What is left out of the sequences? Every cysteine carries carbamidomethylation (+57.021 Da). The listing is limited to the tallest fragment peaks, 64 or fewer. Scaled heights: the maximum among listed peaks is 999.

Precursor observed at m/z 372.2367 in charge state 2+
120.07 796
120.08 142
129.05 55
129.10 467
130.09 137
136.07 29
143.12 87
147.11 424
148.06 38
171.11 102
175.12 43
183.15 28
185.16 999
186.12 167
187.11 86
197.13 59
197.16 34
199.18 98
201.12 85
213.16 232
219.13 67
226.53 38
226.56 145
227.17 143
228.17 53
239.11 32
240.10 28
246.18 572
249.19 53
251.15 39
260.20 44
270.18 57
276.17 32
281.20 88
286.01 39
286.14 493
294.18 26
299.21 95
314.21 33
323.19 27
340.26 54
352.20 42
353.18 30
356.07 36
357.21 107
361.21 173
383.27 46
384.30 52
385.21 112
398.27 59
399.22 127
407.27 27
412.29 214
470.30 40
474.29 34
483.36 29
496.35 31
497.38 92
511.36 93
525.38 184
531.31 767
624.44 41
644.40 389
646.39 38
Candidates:
- VLGIDVK (confidence 99%)
Modified residues: none
Formula: C34H62N8O10
Calculated mass: 742.4589 Da
Mass error: -0.1 ppm
Share of listed intensity explained: 58%
Bond coverage: 6 of 6
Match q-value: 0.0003
Protein match: Phenylalanine--tRNA ligase beta subunit (pheT, H9UCZ5)
Position in protein: 410-416
Measured neutral mass: 742.459 Da
Residues the ladder does not order: none
Peak labels:
185.16 → a2
531.31 → y5
246.18 → y2
286.14 → int(GID)
129.10 → y1-H2O
147.11 → y1
644.40 → y6
213.16 → b2
361.21 → y3
130.09 → y1-NH3
399.22 → int(LGID)
385.21 → int(GIDV)
171.11 → int(LG)
143.12 → int(LG-CO)
270.18 → b3
228.17 → y2-H2O
383.27 → b4
474.29 → y4

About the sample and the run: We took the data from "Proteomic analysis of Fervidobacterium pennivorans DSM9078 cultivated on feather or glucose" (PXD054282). organism=Fervidobacterium pennivorans DSM 9078. Protease for the digest: trypsin. Tandem mass spectra were obtained on Orbitrap Exploris 480.